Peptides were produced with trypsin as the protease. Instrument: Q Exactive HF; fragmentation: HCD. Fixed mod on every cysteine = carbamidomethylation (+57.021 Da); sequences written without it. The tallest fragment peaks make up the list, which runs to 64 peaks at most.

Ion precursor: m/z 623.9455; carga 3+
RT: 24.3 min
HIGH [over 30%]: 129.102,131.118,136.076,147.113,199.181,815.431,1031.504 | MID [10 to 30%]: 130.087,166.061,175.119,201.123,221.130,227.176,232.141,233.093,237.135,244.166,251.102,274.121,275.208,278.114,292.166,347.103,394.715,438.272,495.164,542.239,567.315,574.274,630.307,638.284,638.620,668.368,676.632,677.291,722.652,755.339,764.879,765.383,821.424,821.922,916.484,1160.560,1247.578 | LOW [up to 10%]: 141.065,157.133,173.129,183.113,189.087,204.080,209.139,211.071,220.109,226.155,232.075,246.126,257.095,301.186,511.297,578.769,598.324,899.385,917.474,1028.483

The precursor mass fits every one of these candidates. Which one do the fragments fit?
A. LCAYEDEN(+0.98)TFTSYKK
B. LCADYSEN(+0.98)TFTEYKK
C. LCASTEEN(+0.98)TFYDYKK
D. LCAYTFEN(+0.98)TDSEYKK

B
Matched ions (b and y): 4 for A, 11 for B, 4 for C and 5 for D.

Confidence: near certain, 98%
Ions assigned: imm(Y) = 136.08 | y(1)-H2O = 129.10 | y(8) = 1031.50 | y(6) = 815.43 | y(1) = 147.11 | y(1)-NH3 = 130.09 | y(5) = 668.37 | y(7) = 916.48 | int CAD = 347.10 | b(2) = 274.12 | y(3) = 438.27 | y(10) = 1247.58 | y(2) = 275.21 | y(9) = 1160.56 | y(4) = 567.32 | a(2) = 246.13